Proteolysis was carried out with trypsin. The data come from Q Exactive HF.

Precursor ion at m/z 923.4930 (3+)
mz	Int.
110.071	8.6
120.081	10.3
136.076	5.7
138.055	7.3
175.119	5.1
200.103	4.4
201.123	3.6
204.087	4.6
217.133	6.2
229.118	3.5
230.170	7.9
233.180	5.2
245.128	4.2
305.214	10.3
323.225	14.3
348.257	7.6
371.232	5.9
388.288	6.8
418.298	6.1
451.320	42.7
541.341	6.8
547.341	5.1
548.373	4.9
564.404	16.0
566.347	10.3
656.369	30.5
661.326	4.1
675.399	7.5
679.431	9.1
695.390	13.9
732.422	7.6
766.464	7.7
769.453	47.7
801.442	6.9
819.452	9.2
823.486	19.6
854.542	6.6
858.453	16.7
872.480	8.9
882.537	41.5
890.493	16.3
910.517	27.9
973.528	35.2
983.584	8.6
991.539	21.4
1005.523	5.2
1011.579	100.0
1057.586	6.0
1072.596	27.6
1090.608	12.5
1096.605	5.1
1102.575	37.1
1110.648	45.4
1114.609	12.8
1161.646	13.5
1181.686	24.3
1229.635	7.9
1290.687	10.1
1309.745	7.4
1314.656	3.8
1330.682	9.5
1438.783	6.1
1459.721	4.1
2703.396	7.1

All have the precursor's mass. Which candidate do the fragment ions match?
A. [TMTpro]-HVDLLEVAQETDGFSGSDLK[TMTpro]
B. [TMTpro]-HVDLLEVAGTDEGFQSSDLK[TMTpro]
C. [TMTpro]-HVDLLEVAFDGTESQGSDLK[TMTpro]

Final answer: A, [TMTpro]-HVDLLEVAQETDGFSGSDLK[TMTpro].

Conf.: 0.99
Marked peaks: 451.320 y1, 564.404 y2, 679.431 y3, 766.464 y4, 823.486 y5, 910.517 y6, 1057.586 y7, 1114.609 y8, 1229.635 y9, 1330.682 y10, 1459.721 y11, 541.341 b2, 656.369 b3, 769.453 b4, 882.537 b5, 1011.579 b6, 1110.648 b7, 1181.686 b8, 1309.745 b9, 1438.783 b10, 1096.605 y8-H2O, 854.542 a5, 983.584 a6, 200.103 internal AQ, 201.123 internal DL-CO, 229.118 internal DL, 110.071 H immonium, 120.081 F immonium, 305.214 cleaved tag
Further peaks fit a co-eluting peptide: [TMTpro]-LEGAGSATVAEVEM[Oxidation]PFYEDK[TMTpro] (3+), giving 547.341 b2, 566.347 y2, 675.399 b4, 695.390 y3, 732.422 b5, 819.452 b6, 858.453 y4, 890.493 b7, 991.539 b8, 1005.523 y5, 1090.608 b9, 1102.575 y6, 1161.646 b10, 1290.687 b11